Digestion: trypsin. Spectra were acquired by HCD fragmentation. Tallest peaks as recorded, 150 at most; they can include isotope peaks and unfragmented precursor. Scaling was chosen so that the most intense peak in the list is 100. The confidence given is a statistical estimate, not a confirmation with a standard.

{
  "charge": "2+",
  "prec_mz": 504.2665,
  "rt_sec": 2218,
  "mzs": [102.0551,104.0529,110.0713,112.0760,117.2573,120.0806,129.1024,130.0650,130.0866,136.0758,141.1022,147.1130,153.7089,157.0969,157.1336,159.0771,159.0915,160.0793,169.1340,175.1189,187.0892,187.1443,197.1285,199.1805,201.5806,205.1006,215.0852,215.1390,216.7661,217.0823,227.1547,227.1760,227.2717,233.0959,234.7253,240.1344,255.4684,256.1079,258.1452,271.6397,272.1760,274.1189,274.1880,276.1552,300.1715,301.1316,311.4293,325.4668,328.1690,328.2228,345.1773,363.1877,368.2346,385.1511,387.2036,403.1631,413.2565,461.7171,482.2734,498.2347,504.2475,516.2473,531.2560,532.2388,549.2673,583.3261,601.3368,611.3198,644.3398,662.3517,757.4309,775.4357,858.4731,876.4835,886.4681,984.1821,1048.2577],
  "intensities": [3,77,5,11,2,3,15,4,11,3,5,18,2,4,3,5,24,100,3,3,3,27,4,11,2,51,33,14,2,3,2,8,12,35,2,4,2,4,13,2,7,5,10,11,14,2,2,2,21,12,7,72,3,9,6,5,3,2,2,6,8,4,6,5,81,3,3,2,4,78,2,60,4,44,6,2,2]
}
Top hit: MTILWSEK
Confidence: 0.99
Formula: C46H74N10O13S
Calculated mass: 1006.5158 Da
Precursor error: +2.7 ppm
Explained intensity: 77%
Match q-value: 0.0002
Specificity: one end was not made by the enzyme
Fragment annotation:
549.2673: y4
662.3517: y5
104.0529: imm. M
363.1877: y3
775.4357: y6
205.1006: a2
876.4835: y7
233.0959: b2
215.0852: b2-H2O
187.1443: int TI-CO
159.0915: imm. W
328.1690: b3-H2O
147.1130: y1
129.1024: y1-H2O
215.1390: int TI
300.1715: int LW
258.1452: y2-H2O
328.2228: int TIL
276.1552: y2
199.1805: int IL-CO
130.0866: y1-NH3
385.1511: int WSE-H2O
227.1760: int IL
272.1760: int LW-CO
345.1773: y3-H2O
531.2560: y4-H2O
387.2036: int LWS
403.1631: int WSE
274.1189: int WS
532.2388: y4-NH3
858.4731: y7-H2O
197.1285: int TI-H2O
516.2473: int LWSE
256.1079: int WS-H2O
644.3398: y5-H2O
217.0823: int SE
102.0551: imm. E
413.2565: int ILW
757.4309: y6-H2O